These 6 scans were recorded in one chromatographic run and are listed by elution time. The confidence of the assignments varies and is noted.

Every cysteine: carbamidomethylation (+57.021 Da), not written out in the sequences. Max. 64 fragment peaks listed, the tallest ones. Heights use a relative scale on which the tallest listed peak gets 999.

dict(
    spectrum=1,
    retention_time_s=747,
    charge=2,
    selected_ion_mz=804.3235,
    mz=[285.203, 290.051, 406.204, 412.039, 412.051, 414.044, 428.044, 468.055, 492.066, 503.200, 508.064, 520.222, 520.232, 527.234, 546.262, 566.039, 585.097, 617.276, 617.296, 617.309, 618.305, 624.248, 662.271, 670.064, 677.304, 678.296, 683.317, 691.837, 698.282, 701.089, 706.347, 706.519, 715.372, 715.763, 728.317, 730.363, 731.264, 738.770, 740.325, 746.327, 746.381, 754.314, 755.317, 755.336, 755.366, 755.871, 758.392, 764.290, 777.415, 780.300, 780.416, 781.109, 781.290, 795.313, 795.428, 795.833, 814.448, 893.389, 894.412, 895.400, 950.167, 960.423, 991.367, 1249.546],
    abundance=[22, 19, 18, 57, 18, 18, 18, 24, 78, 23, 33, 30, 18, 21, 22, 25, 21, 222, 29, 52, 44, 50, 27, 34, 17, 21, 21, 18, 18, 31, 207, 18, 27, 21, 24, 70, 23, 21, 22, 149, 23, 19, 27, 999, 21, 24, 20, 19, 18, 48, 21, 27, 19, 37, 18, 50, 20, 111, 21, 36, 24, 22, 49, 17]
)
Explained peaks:
755.336 → precursor-H3PO4++
617.276 → y5
893.389 → b8-H3PO4
730.363 → y6
624.248 → b5
991.367 → b8
780.300 → b7-H3PO4
795.313 → precursor-H2O++
520.222 → y4
503.200 → y4-NH3
731.264 → b12++
285.203 → b2
Peptide: RKGS(ph)DSS(ph)IPDEEK - 60%; else RKGS(ph)DS(ph)SIPDEEK - 40%

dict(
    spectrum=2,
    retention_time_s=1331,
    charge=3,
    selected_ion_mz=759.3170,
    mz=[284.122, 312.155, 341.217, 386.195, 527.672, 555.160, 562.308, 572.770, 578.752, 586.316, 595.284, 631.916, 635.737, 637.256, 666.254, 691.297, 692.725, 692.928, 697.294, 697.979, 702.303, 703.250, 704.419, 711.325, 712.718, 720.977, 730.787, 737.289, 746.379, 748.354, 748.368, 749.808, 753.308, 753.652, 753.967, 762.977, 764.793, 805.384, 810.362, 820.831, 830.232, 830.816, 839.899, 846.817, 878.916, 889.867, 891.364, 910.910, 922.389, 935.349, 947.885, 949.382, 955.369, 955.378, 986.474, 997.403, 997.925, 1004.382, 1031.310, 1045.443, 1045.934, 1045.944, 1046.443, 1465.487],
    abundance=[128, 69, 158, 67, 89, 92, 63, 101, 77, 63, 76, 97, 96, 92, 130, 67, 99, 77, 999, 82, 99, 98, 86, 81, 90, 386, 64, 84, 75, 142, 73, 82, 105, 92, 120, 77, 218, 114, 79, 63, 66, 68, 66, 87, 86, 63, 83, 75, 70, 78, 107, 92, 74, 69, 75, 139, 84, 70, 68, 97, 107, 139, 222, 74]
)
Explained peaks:
697.294 → y18+++
720.977 → y19+++
1046.443 → y18++ 2nd isotope
764.793 → y13++
341.217 → y3
1045.944 → y18++ isotope
284.122 → b3
805.384 → b8
753.308 → precursor-H2O+++
1045.443 → y18++
753.652 → precursor-NH3+++
748.368 → b7
586.316 → y6
889.867 → y15++
Peptide: DAPVDHLGTEHCY(ph)DSSAPPK - 85%; else none of these - 15%
Modified residues: phosphorylation on Y13 | Elemental formula: C93H139N26O37PS | Theoretical neutral mass: 2274.9253 Da

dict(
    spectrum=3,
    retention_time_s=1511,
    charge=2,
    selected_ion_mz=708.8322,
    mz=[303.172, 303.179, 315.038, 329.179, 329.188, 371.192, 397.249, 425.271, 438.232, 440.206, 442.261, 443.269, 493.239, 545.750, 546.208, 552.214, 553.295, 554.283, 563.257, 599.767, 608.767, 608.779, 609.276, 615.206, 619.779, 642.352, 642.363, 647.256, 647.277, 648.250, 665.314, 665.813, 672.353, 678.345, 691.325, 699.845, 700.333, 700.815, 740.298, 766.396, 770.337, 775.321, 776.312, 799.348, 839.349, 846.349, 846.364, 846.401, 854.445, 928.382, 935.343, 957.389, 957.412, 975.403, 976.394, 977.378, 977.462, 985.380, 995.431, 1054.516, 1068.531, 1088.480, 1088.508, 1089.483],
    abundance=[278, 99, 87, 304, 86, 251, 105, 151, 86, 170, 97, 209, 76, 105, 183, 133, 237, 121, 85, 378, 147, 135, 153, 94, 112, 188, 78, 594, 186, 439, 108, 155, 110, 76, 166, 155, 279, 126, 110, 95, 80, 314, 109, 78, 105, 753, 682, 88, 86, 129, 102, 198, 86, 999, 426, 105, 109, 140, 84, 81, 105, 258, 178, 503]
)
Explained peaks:
975.403 → y7
846.349 → y6
647.256 → y4
599.767 → y9-H2O++
775.321 → y5
329.179 → b3
1088.480 → y8
371.192 → QLE internal
553.295 → b5-H2O
957.389 → y7-H2O
642.352 → b6
546.208 → y3
665.813 → y10++ isotope
608.767 → y9++
554.283 → b5-NH3
665.314 → y10++
303.179 → y2
442.261 → b4
Peptide: SLQLEAQTY(ph)QR - 99%
Modified residues: phosphorylation on Y9 | Elemental formula: C57H94N17O23P | Theoretical neutral mass: 1415.6446 Da | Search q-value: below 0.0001

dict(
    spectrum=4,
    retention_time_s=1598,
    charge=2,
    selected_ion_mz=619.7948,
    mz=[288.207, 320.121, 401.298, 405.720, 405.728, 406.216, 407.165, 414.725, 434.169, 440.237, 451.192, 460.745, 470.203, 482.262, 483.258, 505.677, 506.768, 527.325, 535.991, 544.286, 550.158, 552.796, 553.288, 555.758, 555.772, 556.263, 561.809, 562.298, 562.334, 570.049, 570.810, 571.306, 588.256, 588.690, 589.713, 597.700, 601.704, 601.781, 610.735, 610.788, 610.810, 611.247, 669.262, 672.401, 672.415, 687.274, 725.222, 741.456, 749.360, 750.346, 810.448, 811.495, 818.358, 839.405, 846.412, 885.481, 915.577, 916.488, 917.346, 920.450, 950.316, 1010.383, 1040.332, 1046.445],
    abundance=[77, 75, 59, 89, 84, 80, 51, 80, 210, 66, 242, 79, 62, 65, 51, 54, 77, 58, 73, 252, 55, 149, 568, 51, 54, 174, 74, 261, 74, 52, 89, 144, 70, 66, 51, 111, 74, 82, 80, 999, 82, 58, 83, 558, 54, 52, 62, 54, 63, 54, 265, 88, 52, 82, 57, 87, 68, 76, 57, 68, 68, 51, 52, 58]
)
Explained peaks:
610.788 → precursor-H2O++
672.401 → y6
570.810 → precursor-H3PO4++
839.405 → y7
414.725 → y8-H3PO4++
506.768 → y10-H3PO4++
288.207 → y2
1046.445 → b10-H2O
550.158 → b5-NH3
555.758 → y10++
Peptide: QPSSS(ph)PSSIIR - 90%
Modified residues: phosphorylation on S5 | Elemental formula: C48H84N15O21P | Theoretical neutral mass: 1237.5704 Da | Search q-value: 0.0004

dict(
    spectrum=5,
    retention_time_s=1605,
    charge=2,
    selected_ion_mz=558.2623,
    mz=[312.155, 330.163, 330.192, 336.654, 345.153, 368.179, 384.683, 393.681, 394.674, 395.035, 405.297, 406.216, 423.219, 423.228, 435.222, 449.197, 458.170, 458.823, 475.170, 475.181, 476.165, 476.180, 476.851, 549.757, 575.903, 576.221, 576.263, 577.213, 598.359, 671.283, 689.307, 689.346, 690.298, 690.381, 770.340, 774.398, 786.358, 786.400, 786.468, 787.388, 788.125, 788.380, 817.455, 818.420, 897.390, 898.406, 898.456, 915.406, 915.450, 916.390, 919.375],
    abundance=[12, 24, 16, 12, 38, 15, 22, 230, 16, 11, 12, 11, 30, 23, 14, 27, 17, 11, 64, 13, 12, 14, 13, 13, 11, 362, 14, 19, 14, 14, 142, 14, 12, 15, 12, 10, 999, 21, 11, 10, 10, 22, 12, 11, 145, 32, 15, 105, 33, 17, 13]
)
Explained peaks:
786.358 → y6
576.221 → y4
393.681 → y6++
897.390 → y7-H2O
689.307 → y5
915.406 → y7
475.170 → y3
345.153 → y5++
449.197 → y7-H2O++
330.163 → b3
384.683 → y6-H2O++
458.170 → LTY(ph) internal
671.283 → y5-H2O
549.757 → precursor-NH3++
312.155 → b3-H2O
Peptide: SIEPLTY(ph)GR - 99%
Modified residues: phosphorylation on Y7 | Elemental formula: C46H75N12O18P | Theoretical neutral mass: 1114.5060 Da | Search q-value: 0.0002

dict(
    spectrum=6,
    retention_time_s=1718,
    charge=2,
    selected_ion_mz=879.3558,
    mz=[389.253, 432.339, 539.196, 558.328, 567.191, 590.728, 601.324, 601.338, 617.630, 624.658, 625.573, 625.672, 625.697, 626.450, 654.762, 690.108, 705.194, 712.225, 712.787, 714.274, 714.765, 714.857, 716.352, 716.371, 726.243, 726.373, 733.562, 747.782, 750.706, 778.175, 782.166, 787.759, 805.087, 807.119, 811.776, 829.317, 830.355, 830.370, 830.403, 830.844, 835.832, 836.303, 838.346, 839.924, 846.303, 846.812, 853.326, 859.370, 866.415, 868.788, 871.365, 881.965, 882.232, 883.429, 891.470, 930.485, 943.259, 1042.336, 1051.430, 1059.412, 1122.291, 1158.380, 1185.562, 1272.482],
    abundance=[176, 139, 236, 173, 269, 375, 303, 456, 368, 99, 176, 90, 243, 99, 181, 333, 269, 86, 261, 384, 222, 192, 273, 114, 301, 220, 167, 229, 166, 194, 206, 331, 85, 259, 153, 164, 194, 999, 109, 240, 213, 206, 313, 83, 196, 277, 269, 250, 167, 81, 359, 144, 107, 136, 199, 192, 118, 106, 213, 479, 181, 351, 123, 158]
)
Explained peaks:
830.370 → precursor-H3PO4++
1059.412 → b9-H3PO4
601.324 → y5
716.352 → y6
835.832 → y13++
930.485 → y8
389.253 → y3
1042.336 → b8
Peptide: SKSDS(ph)Y(ph)TLDPDTLR - 35%; else SKS(ph)DSY(ph)TLDPDTLR - 30%; else S(ph)KSDSY(ph)TLDPDTLR - 10%; else S(ph)KSDS(ph)YTLDPDTLR - 5%; else none of these - 20%

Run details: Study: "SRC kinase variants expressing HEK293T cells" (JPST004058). Source organism: Homo sapiens. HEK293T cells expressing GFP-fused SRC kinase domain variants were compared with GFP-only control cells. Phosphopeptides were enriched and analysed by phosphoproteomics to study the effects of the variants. Conditions of this sample: strain: HEK293T; material: cell lysate; extract: TiO2 phosphopeptide enrichment. Protease: trypsin.